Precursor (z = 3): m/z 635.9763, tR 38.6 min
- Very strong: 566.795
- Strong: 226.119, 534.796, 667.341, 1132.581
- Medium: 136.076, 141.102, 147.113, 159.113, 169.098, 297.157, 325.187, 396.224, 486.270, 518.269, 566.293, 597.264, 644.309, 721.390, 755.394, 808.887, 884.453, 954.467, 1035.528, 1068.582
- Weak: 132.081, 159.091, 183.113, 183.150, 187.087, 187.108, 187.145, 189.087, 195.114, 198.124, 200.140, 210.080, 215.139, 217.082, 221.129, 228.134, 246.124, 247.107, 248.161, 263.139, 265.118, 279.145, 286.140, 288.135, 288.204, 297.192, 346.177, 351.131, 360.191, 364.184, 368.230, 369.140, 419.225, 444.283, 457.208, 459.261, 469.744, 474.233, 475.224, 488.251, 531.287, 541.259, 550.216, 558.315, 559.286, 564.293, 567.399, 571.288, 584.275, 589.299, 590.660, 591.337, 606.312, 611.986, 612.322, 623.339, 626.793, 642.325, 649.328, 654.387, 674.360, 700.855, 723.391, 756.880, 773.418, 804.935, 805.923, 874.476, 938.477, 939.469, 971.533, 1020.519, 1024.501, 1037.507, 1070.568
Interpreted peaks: 566.795 [y_8^2], 1132.581 [y_8], 325.187 [b_3], 136.076 [Y immonium], 147.113 [y_1], 644.309 [y_10-NH3^2], 200.140 [a_2], 488.251 [b_4], 228.134 [b_2], 297.192 [a_3]
Putative IDs: {"INPYNGDTFYNQK[+57.0215]FK": "35%"}

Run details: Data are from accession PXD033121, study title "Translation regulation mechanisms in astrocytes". Origin (species): Mus musculus. The protein sample was treated with trypsin for digestion. For these measurements the instrument was Q Exactive HF and fragmentation was done by HCD.